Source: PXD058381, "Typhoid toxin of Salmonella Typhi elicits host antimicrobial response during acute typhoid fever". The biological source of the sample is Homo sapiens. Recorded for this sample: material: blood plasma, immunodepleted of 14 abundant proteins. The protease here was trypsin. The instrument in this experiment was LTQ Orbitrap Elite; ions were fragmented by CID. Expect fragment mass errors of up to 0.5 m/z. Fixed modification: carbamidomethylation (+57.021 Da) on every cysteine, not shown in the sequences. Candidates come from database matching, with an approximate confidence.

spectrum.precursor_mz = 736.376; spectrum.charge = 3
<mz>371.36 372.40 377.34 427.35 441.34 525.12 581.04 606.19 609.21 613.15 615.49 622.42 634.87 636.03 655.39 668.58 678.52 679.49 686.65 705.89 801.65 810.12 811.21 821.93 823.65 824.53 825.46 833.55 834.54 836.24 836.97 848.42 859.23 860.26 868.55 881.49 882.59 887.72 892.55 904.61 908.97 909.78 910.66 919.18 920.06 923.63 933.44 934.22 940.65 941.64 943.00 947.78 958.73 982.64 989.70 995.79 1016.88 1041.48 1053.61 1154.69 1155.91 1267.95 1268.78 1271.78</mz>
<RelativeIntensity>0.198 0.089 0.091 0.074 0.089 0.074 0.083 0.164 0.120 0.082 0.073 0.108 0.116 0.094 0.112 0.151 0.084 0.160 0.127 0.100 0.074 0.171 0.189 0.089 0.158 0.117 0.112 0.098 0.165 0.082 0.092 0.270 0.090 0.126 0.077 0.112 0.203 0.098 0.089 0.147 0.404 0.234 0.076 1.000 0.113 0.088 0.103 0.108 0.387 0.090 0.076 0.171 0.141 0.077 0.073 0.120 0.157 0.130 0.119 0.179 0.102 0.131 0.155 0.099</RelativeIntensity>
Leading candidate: ALEILQEEDLIDEDD(-h2o)IPVR
ID confidence: possible
Competing matches: ALEILQEEDLIDED(-h2o)DIPVR - unlikely
Positional isomers that this scan does not fully resolve.
Observed mass: 2206.106 Da
Peak annotations, assuming the first:
371.36 → y3
427.35 → b4
668.58 → b6
678.52 → y6-H2O
679.49 → y6-NH3
705.89 → y12²⁺
834.54 → y14²⁺
919.18 → b16²⁺
940.65 → y8
941.64 → y8 M+1
947.78 → y16²⁺
958.73 → b17-H2O²⁺
1041.48 → b9
1053.61 → y9
1154.69 → b10
1267.95 → b11